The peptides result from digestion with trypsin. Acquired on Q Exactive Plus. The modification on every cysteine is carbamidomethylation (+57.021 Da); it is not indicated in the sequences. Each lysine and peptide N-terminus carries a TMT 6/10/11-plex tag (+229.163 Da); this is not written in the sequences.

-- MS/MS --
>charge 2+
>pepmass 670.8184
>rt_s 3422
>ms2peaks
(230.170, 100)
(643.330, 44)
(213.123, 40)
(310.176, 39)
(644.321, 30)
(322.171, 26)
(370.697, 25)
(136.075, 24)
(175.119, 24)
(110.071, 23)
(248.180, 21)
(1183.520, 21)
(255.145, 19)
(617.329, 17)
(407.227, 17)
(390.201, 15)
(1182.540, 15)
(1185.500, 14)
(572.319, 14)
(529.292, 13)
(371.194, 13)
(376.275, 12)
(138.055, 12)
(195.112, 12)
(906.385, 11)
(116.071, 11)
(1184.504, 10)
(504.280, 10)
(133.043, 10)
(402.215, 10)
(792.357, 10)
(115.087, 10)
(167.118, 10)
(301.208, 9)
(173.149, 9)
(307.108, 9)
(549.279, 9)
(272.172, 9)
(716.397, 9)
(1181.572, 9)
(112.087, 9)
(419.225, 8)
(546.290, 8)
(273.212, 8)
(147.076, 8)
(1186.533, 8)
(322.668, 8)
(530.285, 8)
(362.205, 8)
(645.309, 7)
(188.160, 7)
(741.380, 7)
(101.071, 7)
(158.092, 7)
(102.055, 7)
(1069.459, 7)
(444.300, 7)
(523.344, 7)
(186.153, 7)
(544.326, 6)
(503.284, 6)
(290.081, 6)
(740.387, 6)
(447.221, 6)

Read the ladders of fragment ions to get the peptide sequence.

At charge 2+, a precursor m/z of 670.8184 gives a neutral mass of 1339.622 Da.

For the y series, read from the C-terminus and start from water plus a proton (19.018):
y1 175.119: +156.101 = R
y2 272.172: +97.053 = P
y4 549.279: +277.107 = a gap that may be N + Y (this step gives no order)
Gap from the last y ion to MH+: 791.35 = a gap of unknown composition

b ladder as read from the N-terminus, with a proton (1.007) as the base:
b1 390.201: +389.194 = C(+57.02) with the terminal +229.16
b2 503.284: +113.083 = L/I
b4 792.357: +289.073 = a gap that may be C(+57.02) + E (this step gives no order)
b5 906.385: +114.028 = N
b6 1069.459: +163.074 = Y
Gap from the last b ion to MH+ - H2O: 253.16 = a gap that may be P + R (this step gives no order)

Partial sequence: CL{289.073}NYPR. Read L as L or I.

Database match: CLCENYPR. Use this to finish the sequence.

The gap of 289.073 is C(cam)E, calculated 289.073.
Whole peptide: calculated 1339.622 Da, measured 1339.622.

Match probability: 0.99
Fragment assignments: intact tag 230.17, Imm-Y 136.08, y1 175.12, y2-17 255.15, b1 390.20, b5 906.39, Imm-C(cam) 133.04, b4 792.36, y4 549.28, y2 272.17, Imm-R-17 112.09, a1 362.21, b3-18 645.31, y1-17 158.09, Imm-E 102.06, b6 1069.46, b2 503.28